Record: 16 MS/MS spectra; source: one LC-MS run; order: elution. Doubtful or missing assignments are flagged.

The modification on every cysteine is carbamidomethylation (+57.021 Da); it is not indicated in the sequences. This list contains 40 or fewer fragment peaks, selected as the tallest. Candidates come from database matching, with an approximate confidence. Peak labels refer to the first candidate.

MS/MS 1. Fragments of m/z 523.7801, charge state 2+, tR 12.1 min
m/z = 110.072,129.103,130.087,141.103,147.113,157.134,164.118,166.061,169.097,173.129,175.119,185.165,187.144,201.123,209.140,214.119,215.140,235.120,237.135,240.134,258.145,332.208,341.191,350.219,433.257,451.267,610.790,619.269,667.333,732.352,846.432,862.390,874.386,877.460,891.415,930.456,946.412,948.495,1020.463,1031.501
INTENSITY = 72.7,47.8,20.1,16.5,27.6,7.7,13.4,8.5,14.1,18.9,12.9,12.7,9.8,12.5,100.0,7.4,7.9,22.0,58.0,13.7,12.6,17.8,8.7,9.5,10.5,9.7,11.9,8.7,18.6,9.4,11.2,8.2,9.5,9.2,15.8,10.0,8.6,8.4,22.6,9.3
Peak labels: {"y1": 147.113, "y8": 846.432, "b2": 201.123, "y1-H2O": 129.103, "y1-NH3": 130.087, "y9-NH3": 930.456, "a2": 173.129}
Candidate peptides:
1) VTASVQAQDK [tentative, 60%]

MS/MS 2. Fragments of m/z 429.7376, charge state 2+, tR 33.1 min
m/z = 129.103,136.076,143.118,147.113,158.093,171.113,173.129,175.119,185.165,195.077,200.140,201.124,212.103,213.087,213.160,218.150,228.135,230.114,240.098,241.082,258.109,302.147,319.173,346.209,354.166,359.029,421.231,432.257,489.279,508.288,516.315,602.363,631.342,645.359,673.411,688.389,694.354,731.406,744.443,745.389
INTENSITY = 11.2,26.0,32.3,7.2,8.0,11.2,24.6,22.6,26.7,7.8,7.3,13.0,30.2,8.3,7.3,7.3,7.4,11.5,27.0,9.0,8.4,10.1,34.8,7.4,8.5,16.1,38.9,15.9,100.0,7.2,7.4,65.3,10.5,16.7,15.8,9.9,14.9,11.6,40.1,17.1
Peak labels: {"y1": 147.113, "y2": 218.150, "y5": 516.315, "y1-H2O": 129.103, "y2-H2O": 200.140, "y2-NH3": 201.124, "b8-H2O": 694.354, "precursor-NH3++": 421.231}
Candidate peptides:
1) ADVGLQGAK [good, 90%]

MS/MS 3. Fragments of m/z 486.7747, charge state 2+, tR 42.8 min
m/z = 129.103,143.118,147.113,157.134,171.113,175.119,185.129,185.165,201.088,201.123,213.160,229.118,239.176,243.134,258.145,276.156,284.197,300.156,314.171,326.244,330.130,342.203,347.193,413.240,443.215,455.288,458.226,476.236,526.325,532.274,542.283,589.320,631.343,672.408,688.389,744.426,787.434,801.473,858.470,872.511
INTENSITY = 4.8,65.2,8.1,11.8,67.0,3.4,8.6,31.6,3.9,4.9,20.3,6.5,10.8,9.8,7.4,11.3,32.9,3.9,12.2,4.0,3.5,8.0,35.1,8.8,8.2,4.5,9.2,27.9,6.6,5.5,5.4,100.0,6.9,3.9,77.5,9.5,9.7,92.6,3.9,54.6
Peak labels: {"y1": 175.119, "y4": 532.274, "y5": 631.343, "y6": 744.426, "b2": 229.118, "b3": 342.203, "a2": 201.123}
Candidate peptides:
1) VEIVLEDR [tentative, 50%]
2) DLLLDIDR [tentative, 40%]

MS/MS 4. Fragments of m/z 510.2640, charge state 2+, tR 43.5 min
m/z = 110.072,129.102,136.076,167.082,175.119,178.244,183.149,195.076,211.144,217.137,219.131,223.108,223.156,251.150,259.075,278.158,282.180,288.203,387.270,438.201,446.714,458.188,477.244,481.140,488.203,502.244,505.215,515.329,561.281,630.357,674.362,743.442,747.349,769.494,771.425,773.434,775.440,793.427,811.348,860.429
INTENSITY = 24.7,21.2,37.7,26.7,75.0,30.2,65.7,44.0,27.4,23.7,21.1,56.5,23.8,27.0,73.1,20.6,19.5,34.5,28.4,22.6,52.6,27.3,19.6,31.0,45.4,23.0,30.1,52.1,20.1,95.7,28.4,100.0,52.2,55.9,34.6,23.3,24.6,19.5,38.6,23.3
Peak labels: {"y1": 175.119, "y2": 288.203, "y3": 387.270, "y4": 515.329, "y5": 630.357, "y6": 743.442, "b2-H2O": 259.075}
Candidate peptides:
1) EM[Oxidation]LDQVLR [firm, 99%]

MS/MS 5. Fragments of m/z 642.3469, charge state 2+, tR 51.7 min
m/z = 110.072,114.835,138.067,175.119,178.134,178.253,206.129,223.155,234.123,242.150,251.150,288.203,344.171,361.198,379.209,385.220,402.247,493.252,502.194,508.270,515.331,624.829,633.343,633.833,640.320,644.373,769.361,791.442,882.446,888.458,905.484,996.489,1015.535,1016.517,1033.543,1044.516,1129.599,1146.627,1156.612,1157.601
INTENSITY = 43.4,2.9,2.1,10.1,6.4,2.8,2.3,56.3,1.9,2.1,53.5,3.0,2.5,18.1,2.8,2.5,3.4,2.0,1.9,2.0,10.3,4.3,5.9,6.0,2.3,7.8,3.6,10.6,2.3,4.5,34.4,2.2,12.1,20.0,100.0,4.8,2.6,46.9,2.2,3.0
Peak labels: {"y1": 175.119, "y2": 288.203, "y3": 402.247, "y4": 515.331, "y5": 644.373, "y6": 791.442, "y7": 905.484, "y8": 1033.543, "y9": 1146.627, "b2": 251.150, "b3": 379.209, "b4": 493.252, "b5": 640.320, "b6": 769.361, "b7": 882.446, "b8": 996.489, "y3-NH3": 385.220, "y7-NH3": 888.458, "y8-H2O": 1015.535, "y8-NH3": 1016.517, "y8-H2O++": 508.270, "y9-NH3": 1129.599, "b3-H2O": 361.198, "a2": 223.155, "precursor-H2O++": 633.343, "precursor-NH3++": 633.833, "int. LQ": 242.150, "immonium H": 110.072}
Candidate peptides:
1) HLQNFELNLR [firm, 99%]

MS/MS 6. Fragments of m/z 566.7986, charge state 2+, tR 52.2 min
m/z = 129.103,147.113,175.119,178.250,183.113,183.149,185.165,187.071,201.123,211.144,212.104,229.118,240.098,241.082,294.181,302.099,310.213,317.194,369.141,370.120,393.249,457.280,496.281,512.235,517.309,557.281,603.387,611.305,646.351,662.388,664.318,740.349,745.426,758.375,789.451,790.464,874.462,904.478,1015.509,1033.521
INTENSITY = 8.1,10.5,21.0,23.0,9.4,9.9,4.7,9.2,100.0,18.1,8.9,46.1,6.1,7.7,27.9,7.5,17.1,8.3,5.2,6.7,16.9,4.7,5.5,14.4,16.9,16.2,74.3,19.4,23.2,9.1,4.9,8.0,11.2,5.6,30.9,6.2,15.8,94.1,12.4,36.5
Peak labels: {"y1": 147.113, "y2": 294.181, "y3": 393.249, "y5": 603.387, "y7": 789.451, "y8": 904.478, "y9": 1033.521, "b2": 229.118, "b7": 740.349, "y1-H2O": 129.103, "y9-H2O": 1015.509, "a2": 201.123, "int. PL-CO": 183.149, "int. GE": 187.071, "int. PL": 211.144, "int. EDG": 302.099, "int. PLV": 310.213, "int. PLVF": 457.280}
Candidate peptides:
1) VEDGEPLVFK [firm, 99%]

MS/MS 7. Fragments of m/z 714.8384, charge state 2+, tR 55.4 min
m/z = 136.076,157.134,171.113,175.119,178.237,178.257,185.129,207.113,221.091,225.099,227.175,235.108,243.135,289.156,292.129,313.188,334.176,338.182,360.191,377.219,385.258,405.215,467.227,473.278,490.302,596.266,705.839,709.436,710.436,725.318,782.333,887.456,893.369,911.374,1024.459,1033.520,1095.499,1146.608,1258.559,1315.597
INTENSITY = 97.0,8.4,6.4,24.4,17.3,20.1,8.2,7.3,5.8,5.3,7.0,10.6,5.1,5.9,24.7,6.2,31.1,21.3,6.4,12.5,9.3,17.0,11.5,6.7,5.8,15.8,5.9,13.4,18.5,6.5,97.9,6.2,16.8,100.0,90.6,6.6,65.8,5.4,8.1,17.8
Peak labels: {"y1": 175.119, "y2": 338.182, "y3": 467.227, "y4": 596.266, "y5": 725.318, "y6": 782.333, "y7": 911.374, "y8": 1024.459, "y9": 1095.499, "y10": 1258.559, "b2": 171.113, "b3": 334.176, "b4": 405.215, "y7-H2O": 893.369, "a4": 377.219, "precursor-H2O++": 705.839, "int. AL-CO": 157.134, "int. AL": 185.129, "int. YA-CO": 207.113, "int. GY": 221.091, "int. YA": 235.108, "int. LE": 243.135, "int. GYA": 292.129, "immonium Y": 136.076}
Candidate peptides:
1) LGYALEGEEEYR [firm, 99%]

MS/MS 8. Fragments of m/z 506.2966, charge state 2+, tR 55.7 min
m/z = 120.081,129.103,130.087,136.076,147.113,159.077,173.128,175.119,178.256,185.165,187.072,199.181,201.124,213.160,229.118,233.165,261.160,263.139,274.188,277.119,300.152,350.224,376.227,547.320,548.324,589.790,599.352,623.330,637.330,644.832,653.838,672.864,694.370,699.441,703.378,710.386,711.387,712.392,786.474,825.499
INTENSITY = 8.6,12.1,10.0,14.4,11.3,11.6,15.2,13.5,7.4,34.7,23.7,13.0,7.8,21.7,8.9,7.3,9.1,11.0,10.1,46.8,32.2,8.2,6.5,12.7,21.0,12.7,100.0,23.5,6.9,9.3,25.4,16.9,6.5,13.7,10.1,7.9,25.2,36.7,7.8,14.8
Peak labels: {"y1": 175.119, "y2": 274.188, "y5": 599.352, "b2": 187.072, "b3": 300.152, "a2": 159.077}
Candidate peptides:
1) GELLPVEVR [firm, 98%]

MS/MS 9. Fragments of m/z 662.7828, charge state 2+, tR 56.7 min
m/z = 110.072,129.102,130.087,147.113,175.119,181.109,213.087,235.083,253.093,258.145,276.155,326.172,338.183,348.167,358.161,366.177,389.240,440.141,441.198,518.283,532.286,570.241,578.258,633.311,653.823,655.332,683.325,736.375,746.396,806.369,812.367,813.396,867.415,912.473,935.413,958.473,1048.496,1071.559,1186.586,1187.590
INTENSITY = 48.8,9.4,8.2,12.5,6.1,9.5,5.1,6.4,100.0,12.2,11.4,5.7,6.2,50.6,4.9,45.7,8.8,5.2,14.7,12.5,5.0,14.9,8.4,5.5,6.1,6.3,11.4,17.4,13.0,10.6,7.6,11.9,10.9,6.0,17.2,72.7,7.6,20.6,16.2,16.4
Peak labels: {"y1": 175.119, "y5": 532.286, "y7": 736.375, "y8": 867.415, "b5-H2O": 440.141}
Candidate peptides:
1) [Gln->pyro-Glu]-QSGDSMGFNAATR [good, 90%]
Apparently also in the isolation window: HDIPDLDELEK, 2+, precursor 662.33. Ions: y1 147.113, b2 253.093, y2 276.155, b3 366.177, y3 389.240, y4 518.283, b5 578.258, y5 633.311, y6 746.396, b7 806.369, b8 935.413, y8 958.473, b9 1048.496, y9 1071.559, y10 1186.586

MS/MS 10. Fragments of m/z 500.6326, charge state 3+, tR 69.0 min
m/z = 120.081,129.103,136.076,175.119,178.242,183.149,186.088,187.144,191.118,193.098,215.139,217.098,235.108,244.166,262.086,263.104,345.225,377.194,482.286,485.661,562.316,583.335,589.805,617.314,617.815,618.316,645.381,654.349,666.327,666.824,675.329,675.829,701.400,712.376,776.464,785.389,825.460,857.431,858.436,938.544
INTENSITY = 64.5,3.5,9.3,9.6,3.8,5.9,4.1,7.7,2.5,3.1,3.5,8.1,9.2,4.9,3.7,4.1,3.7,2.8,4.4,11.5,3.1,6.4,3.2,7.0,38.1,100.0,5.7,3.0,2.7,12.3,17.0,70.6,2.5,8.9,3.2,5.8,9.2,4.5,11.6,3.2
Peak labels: {"y2": 244.166, "y6": 776.464, "y11++": 645.381, "y1-H2O": 129.103, "a2": 183.149, "immonium Y": 136.076}
Candidate peptides:
1) PLTGLEIYKQLPK [good, 90%]
Apparently also in the isolation window: M[Oxidation]NLGQILETHLGR, 3+, precursor 499.93. Ions: y1 175.119, b2 262.086, y3 345.225, y4 482.286, y5 583.335, y6 712.376, y7 825.460, y8 938.544

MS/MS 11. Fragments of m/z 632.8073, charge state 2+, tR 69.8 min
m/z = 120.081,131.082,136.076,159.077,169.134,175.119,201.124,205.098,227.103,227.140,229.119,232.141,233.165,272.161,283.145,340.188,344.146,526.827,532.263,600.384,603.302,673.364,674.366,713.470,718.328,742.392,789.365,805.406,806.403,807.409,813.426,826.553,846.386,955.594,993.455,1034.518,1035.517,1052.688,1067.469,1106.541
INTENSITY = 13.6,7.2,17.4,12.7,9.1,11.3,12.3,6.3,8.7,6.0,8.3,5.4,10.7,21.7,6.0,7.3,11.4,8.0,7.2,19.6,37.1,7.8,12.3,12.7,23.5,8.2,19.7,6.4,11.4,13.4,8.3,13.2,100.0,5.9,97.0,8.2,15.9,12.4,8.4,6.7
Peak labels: {"y1": 175.119, "y2": 232.141, "y4": 532.263, "y5": 603.302, "y6": 718.328, "y7": 789.365, "y8": 846.386, "y9": 993.455, "y10": 1106.541, "b2": 159.077, "b3": 272.161, "a2": 131.082, "int. FG": 205.098, "immonium F": 120.081}
Candidate peptides:
1) SAIFGADANWGR [firm, 99%]
Apparently also in the isolation window: VNPELIGGVVIR, 2+, precursor 633.38. Ions: y6 600.384, y7 713.470, y8 826.553, y9 955.594

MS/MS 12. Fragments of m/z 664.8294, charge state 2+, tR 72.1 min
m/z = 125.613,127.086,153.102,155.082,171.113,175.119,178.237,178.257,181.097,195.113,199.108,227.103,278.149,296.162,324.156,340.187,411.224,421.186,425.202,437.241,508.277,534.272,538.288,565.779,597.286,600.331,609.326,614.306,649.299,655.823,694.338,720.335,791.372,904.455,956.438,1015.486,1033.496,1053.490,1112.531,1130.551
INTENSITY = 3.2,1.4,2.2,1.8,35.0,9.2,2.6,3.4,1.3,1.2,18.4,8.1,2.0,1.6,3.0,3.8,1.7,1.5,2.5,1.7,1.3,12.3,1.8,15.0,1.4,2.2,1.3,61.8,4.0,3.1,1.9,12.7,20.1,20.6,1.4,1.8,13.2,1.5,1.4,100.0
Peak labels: {"y1": 175.119, "y3": 421.186, "y4": 534.272, "y5": 649.299, "y6": 720.335, "y7": 791.372, "y8": 904.455, "y9": 1033.496, "y10": 1130.551, "y10++": 565.779, "y11++": 614.306, "b2": 199.108, "b3": 296.162, "b4": 425.202, "b5": 538.288, "b6": 609.326, "y9-H2O": 1015.486, "y10-H2O": 1112.531, "b2-H2O": 181.097, "b3-H2O": 278.149, "a2": 171.113, "precursor-H2O++": 655.823, "int. PP": 195.113, "int. PE": 227.103, "int. PPE": 324.156, "int. PEL": 340.187, "int. PELA": 411.224, "int. PPEL": 437.241, "int. PPELA": 508.277, "int. PELAAD": 597.286}
Candidate peptides:
1) TPPELAADLMDR [firm, 99%]

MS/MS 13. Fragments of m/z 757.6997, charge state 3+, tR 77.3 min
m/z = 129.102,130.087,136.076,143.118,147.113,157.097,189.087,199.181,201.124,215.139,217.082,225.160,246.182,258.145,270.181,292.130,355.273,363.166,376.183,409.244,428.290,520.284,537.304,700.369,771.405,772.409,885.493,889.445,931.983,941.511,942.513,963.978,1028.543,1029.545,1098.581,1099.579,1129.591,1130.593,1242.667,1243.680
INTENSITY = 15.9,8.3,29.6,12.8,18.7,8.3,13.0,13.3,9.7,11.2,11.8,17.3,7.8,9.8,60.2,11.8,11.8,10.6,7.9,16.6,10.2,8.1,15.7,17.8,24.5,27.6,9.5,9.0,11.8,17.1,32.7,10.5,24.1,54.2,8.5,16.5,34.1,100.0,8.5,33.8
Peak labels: {"y1": 147.113, "y17++": 963.978, "b2": 217.082, "y1-H2O": 129.102, "y1-NH3": 130.087, "y17-CH4SO++": 931.983, "a2": 189.087, "immonium Y": 136.076}
Candidate peptides:
1) SEQPGIGFDAVKEEYVDM[Oxidation]IK [tentative, 60%]
Apparently also in the isolation window: VGIITSGIAYQYVK, 2+, precursor 756.43. Ions: b2 157.097, y2 246.182, b3 270.181, y3 409.244, y4 537.304, y5 700.369, y6 771.405, y8 941.511, y9 1028.543, y10 1129.591, y11 1242.667

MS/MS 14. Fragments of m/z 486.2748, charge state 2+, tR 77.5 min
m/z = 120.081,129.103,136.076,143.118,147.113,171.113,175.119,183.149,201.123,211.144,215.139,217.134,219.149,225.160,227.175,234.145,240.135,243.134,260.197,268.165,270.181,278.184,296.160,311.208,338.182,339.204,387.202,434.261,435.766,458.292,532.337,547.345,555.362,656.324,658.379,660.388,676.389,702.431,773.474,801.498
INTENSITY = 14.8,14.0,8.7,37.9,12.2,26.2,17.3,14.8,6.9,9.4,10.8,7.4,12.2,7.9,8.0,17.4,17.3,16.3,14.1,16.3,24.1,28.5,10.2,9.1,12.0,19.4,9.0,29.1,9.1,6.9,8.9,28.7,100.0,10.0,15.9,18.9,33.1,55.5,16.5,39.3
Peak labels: {"y1": 147.113, "y2": 234.145, "y4": 434.261, "y5": 547.345, "y6": 676.389, "b3": 296.160, "y1-H2O": 129.103, "y6-H2O": 658.379, "a3": 268.165}
Candidate peptides:
1) [Gln->pyro-Glu]-QAIELSLSK [firm, 99%]
Apparently also in the isolation window: GIVFPLVAR, 2+, precursor 486.31. Ions: b2 171.113, y1 175.119, b3 270.181, y5 555.362, y6 702.431, y7 801.498

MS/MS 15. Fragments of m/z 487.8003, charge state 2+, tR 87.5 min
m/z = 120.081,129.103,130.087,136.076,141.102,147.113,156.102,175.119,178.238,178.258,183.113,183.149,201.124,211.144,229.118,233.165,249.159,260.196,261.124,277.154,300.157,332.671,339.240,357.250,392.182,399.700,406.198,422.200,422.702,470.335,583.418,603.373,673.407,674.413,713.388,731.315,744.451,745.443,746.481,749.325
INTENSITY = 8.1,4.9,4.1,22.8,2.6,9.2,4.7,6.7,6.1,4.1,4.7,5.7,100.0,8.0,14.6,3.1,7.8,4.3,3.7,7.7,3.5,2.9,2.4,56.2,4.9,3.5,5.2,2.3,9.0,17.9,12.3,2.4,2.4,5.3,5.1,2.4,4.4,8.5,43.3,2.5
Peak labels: {"y1": 147.113, "y2": 260.196, "y3": 357.250, "y4": 470.335, "y5": 583.418, "y6": 746.481, "b2": 229.118, "b3": 392.182, "y1-H2O": 129.103, "y1-NH3": 130.087, "y3-H2O": 339.240, "a2": 201.124, "int. LP-CO": 183.149, "int. LP": 211.144, "int. IY-CO": 249.159, "int. IY": 277.154, "immonium Y": 136.076}
Candidate peptides:
1) DIYLLPLK [firm, 99%]

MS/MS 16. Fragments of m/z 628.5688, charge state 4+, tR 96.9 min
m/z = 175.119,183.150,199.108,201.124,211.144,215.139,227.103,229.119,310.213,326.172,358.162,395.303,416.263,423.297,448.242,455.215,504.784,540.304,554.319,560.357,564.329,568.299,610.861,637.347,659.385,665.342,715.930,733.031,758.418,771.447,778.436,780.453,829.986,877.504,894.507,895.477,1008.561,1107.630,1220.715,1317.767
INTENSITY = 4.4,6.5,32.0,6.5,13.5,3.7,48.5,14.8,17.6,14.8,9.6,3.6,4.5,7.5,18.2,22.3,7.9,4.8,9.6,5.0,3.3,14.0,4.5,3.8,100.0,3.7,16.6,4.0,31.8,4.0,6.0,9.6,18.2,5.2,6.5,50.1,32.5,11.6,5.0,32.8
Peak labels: {"y1": 175.119, "y4": 637.347, "y16+++": 665.342}
Candidate peptides:
1) TTISDIEVEHIEEAGHLWYIR [tentative, 60%]

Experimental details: Source species: Moorella thermoacetica ATCC 39073. The peptides result from digestion with trypsin. Acquisition details: instrument Orbitrap Fusion Lumos, fragmentation HCD.